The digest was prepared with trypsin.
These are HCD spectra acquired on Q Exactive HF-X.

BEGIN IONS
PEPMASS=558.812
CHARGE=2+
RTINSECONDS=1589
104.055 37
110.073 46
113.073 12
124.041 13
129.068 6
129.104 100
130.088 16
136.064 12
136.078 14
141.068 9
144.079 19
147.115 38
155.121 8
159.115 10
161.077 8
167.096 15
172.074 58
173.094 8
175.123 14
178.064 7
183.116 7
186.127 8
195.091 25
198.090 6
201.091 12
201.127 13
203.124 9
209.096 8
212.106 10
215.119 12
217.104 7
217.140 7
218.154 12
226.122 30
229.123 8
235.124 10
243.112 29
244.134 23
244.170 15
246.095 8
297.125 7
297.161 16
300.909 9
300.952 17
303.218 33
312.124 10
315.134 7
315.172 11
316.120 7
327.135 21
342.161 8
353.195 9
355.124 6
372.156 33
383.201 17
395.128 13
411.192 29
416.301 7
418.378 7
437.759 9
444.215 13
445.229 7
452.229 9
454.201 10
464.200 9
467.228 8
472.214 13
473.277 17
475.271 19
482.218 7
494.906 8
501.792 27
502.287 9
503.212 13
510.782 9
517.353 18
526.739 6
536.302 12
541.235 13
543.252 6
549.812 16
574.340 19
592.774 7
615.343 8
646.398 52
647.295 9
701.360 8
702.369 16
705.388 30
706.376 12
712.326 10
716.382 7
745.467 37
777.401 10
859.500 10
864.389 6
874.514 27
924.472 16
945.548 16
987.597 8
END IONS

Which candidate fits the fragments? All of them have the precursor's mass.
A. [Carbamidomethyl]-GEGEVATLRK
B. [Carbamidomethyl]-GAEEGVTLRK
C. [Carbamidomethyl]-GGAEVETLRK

C, that is, [Carbamidomethyl]-GGAEVETLRK. Ion types: b and y; matched: 5 for A, 6 for B and 14 for C.

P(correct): 85%
What each peak is: 147.115 (y1); 303.218 (y2); 416.301 (y3); 517.353 (y4); 646.398 (y5); 745.467 (y6); 874.514 (y7); 437.759 (y7^2); 945.548 (y8); 473.277 (y8^2); 501.792 (y9^2); 172.074 (b2); 243.112 (b3); 372.156 (b4); 129.104 (y1-18); 130.088 (y1-17); 144.079 (a2); 215.119 (a3); 549.812 (parent-18^2)